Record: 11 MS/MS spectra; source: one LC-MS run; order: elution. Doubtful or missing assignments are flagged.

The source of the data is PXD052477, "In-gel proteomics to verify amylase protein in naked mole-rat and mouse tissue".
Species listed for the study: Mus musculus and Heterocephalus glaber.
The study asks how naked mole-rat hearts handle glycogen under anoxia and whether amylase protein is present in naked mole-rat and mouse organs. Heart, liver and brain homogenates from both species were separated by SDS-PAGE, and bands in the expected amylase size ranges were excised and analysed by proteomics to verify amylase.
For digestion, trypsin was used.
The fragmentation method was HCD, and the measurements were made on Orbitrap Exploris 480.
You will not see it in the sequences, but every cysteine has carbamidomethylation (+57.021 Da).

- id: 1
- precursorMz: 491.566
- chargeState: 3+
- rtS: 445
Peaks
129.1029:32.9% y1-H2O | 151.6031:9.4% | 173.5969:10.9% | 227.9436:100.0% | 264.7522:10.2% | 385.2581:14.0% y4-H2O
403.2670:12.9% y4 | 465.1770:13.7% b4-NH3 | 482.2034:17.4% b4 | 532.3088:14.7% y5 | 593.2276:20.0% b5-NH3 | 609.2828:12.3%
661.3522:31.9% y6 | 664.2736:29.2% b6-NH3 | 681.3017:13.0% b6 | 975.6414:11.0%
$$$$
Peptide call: QHESQAMEEGKAK
Confidence in the match: very likely
Other contenders: none
Monoisotopic mass: 1471.6725 Da
Matched intensity: 56%
Source protein: Peptidyl-prolyl cis-trans isomerase FKBP5 (Fkbp5, Q64378)
Protein positions: 441-453
Residues the ladder does not order: Q1-S4, Q5-A6, G10-K13

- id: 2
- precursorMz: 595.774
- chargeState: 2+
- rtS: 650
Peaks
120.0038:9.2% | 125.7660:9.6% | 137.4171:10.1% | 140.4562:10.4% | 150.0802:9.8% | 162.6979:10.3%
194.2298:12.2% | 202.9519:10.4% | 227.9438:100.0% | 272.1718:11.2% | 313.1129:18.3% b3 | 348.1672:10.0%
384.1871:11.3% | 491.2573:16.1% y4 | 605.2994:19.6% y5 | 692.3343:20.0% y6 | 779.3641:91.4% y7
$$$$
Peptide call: (-17.03)-QNSVSSNTSQR
Confidence in the match: near certain
Other contenders: none
Monoisotopic mass: 1189.5323 Da
Matched intensity: 44%
Source protein: Target of Myb1 membrane trafficking protein (Tom1, O88746)
Protein positions: 178-188
Residues the ladder does not order: Q1-S3, T8-R11

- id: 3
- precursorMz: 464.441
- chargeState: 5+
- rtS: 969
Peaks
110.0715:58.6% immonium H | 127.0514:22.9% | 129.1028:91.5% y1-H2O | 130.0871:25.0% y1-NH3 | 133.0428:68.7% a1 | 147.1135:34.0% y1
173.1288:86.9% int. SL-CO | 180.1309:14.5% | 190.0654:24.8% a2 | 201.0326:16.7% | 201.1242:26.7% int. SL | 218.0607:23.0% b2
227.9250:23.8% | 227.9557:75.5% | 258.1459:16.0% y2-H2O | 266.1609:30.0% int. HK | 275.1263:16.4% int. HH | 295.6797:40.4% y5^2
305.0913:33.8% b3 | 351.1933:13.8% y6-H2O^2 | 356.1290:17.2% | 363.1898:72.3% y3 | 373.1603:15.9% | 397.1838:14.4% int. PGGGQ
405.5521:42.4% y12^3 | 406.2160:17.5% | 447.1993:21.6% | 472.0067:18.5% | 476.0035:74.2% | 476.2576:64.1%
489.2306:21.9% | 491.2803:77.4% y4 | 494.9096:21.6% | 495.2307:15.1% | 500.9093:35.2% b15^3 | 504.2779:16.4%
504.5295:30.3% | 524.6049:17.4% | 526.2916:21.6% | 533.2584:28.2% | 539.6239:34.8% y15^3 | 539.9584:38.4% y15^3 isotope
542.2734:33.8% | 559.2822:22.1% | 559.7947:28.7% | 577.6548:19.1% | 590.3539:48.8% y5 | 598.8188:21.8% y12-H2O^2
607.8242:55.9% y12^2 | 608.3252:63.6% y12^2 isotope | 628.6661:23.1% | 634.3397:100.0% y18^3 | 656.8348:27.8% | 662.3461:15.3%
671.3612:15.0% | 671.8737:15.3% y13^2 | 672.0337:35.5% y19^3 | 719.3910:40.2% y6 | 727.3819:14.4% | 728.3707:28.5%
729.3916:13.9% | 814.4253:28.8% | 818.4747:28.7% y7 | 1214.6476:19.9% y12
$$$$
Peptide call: CGSLGNIHHKPGGGQVEVKSEK
Confidence in the match: near certain
Other contenders: none
Monoisotopic mass: 2317.1597 Da
Matched intensity: 62%
Residues the ladder does not order: C1-G2, G5-I7, P11-Q15, S20-E21

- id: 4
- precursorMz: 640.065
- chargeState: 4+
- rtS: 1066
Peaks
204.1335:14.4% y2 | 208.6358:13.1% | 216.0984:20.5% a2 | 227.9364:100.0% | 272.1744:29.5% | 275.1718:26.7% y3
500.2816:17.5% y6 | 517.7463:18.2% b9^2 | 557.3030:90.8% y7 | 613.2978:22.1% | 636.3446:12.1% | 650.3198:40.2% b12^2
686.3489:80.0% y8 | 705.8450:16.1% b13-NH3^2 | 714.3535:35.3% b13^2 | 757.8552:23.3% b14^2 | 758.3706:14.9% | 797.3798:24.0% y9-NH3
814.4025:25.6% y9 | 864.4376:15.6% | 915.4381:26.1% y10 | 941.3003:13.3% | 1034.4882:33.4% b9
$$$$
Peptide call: NEGHEEKPLPPAQSQTQEGGPAAGK
Confidence in the match: very likely
Other contenders: none
Monoisotopic mass: 2556.2205 Da
Matched intensity: 69%
Source protein: Microtubule-associated protein 6 (Map6, Q7TSJ2)
Protein positions: 248-272
Residues the ladder does not order: N1-L9, P10-A12, G20-A22, G24-K25

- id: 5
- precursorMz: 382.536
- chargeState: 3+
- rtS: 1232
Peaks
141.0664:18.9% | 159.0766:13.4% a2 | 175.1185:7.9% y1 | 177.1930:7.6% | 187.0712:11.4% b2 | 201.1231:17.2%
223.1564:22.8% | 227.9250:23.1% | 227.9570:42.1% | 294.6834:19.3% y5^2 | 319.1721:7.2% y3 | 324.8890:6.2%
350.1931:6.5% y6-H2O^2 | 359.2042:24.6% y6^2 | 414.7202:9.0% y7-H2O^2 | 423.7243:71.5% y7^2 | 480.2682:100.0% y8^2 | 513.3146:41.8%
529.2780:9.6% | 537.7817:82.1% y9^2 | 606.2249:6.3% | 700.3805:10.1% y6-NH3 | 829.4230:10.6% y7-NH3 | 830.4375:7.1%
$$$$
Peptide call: ADIEEIRSGR
Confidence in the match: near certain
Other contenders: none
Monoisotopic mass: 1144.5836 Da
Matched intensity: 65%
Source protein: Nucleobindin-2 (Nucb2, P81117)
Protein positions: 78-87
Residues the ladder does not order: I6-R7, S8-G9

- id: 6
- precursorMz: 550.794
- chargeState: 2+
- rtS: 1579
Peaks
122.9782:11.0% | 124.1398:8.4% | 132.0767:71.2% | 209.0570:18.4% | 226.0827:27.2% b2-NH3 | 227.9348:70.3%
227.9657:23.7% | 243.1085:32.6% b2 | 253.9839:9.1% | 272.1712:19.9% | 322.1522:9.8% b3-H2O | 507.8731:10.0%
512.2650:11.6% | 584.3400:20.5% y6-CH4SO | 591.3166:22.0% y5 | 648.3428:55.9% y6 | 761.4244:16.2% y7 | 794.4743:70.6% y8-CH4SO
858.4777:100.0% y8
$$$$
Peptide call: NQPLGPM(+15.99)LSK
Confidence in the match: very likely
Other contenders: none
Monoisotopic mass: 1099.5696 Da
Matched intensity: 58%
Source protein: SHC-transforming protein 3 (Shc3, Q61120)
Protein positions: 342-351
Residues the ladder does not order: N1-Q2, P6-K10

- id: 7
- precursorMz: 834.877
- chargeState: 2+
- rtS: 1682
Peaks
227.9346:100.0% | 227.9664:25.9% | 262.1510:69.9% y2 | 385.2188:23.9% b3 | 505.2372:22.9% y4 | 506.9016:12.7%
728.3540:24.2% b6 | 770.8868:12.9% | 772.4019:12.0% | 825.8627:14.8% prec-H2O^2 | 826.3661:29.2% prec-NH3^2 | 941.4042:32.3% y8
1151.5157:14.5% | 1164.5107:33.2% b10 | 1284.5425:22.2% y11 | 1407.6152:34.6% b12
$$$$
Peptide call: RLDVEDSSFDQDSR
Confidence in the match: very likely
Other contenders: none
Monoisotopic mass: 1667.7387 Da
Matched intensity: 63%
Source protein: Actin-binding LIM protein 2 (Ablim2, Q8BL65)
Protein positions: 446-459
Residues the ladder does not order: R1-D3, V4-D6, S7-D10, Q11-D12, S13-R14

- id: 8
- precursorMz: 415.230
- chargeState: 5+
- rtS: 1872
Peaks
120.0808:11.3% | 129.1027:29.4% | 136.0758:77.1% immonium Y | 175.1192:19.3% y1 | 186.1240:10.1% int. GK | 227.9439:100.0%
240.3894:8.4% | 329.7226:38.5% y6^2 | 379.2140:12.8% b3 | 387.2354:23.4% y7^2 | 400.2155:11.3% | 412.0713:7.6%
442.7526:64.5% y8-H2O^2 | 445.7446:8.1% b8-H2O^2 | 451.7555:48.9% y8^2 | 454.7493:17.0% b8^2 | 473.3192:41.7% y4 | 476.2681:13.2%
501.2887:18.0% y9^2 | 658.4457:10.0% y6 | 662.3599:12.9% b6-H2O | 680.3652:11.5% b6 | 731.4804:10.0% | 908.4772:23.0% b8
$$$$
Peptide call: IQHLSTIDYVEDGKGIKR
Confidence in the match: near certain
Other contenders: none
Monoisotopic mass: 2071.1062 Da
Matched intensity: 70%
Residues the ladder does not order: I1-H3, L4-T6, I7-D8, G13-K14, G15-K17

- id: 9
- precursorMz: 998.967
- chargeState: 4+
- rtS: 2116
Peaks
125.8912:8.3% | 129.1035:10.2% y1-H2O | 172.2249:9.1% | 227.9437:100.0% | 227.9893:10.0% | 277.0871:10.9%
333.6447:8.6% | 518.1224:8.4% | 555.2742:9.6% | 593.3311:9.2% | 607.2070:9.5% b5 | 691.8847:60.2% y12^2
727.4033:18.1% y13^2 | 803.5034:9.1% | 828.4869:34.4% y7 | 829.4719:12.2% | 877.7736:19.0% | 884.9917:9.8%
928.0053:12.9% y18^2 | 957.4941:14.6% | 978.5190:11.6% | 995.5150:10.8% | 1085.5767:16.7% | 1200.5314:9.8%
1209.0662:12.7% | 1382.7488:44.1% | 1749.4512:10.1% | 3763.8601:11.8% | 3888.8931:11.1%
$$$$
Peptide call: SEM(+15.99)ENQEQIEESKEQESSSGGSLAPTVQEPKDVLEK
Confidence in the match: toss-up
Other contenders: none

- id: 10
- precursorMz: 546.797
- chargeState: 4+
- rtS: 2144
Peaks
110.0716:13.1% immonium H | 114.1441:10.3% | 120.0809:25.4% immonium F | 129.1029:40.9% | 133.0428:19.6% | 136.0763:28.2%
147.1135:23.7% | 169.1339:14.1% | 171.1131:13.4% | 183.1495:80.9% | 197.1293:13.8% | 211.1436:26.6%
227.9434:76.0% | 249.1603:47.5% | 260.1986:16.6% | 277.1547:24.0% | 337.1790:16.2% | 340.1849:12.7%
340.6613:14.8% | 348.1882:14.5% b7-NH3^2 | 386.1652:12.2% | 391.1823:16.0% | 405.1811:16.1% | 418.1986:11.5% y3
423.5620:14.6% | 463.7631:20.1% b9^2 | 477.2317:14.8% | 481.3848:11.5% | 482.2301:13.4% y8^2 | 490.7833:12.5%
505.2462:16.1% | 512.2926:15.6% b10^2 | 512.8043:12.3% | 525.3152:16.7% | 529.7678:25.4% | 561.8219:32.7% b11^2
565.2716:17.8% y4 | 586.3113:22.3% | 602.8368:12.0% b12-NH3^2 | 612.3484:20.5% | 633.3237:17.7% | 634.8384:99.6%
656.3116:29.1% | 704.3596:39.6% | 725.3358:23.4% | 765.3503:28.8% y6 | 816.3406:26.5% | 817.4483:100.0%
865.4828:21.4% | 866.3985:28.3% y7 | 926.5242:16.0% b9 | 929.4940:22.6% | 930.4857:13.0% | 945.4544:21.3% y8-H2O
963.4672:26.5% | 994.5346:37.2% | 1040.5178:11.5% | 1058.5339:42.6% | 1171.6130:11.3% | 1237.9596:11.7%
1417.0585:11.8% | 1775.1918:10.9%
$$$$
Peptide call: KFGKHGGTIPVVPTAEFQDR
Confidence in the match: very likely
Other contenders: none
Monoisotopic mass: 2183.1487 Da
Matched intensity: 18%
Source protein: Glutamate dehydrogenase 1, mitochondrial (Glud1, P26443)
Protein positions: 477-496
Residues the ladder does not order: K1-I9, A15-E16, Q18-R20
Apparently also in the isolation window: VAHSFNCTPIEGM(+15.99)LSHQLK/4 at m/z 547.02, with 147.1135 (y1), 171.1131 (b2), 260.1986 (y2), 525.3152 (y4), 612.3484 (y5), 656.3116 (b6), 816.3406 (b7), 1058.5339 (y9), 1171.6130 (y10)

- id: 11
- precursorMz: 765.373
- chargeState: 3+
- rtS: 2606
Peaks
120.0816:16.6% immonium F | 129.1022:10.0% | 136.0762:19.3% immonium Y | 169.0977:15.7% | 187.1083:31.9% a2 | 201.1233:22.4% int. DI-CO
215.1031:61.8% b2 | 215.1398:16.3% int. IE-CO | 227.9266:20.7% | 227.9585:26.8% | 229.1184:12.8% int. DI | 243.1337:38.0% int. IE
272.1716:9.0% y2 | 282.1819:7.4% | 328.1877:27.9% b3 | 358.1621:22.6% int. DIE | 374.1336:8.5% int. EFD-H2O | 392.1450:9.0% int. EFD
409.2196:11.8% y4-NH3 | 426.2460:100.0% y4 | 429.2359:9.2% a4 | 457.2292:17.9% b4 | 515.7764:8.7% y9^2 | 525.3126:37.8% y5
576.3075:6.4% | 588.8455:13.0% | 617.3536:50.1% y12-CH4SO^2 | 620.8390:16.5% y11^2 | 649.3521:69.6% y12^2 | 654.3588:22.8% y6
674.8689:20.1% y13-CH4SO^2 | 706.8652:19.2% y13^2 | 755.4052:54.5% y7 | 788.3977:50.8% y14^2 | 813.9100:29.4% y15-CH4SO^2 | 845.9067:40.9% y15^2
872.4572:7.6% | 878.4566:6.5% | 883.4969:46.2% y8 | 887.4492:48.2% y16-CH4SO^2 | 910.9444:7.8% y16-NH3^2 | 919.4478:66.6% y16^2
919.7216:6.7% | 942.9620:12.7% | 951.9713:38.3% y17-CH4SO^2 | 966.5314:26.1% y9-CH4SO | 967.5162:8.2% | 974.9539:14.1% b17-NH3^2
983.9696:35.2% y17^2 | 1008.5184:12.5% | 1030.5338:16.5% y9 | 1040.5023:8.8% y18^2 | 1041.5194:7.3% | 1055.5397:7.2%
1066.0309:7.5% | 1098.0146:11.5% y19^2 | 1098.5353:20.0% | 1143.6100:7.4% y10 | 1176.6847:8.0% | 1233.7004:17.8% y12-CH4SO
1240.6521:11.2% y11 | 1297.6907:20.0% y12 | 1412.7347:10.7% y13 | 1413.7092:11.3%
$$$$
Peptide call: VDIEFDYDGPLM(+15.99)KTEVPGPR
Confidence in the match: near certain
Other contenders: none
Monoisotopic mass: 2293.0936 Da
Matched intensity: 85%
Source protein: 4-aminobutyrate aminotransferase, mitochondrial (Abat, P61922)
Protein positions: 35-54
Residues the ladder does not order: P17-G18, P19-R20